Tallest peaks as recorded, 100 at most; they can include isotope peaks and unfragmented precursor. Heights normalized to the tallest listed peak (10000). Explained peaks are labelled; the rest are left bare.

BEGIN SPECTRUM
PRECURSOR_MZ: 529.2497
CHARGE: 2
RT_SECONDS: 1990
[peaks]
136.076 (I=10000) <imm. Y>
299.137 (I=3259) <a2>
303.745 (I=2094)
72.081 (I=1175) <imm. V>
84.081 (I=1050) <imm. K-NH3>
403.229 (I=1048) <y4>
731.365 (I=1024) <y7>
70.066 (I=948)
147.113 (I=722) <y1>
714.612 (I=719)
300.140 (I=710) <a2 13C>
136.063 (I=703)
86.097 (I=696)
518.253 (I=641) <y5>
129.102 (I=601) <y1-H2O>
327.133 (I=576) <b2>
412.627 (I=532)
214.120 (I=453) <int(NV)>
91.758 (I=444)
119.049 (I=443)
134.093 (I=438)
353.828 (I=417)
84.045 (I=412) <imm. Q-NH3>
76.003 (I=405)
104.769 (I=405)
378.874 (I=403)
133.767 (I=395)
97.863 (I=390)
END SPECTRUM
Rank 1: YYNVDGQAK [confident]
Modified residues: none | Theoretical neutral mass: 1056.4876 Da | Matched intensity: 70% | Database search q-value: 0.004 | Precursor neutral mass: 1056.485 Da

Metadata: Sample organism: Fructobacillus tropaeoli. Recorded for this sample: strain: CRL 2034; material: cell-free extract; medium: MRSf; time: 24 h growth; extract: size-exclusion chromatography selenium peak fraction, trypsin digest. The protease here was trypsin. Instrument: Q Exactive HF; fragmentation: HCD.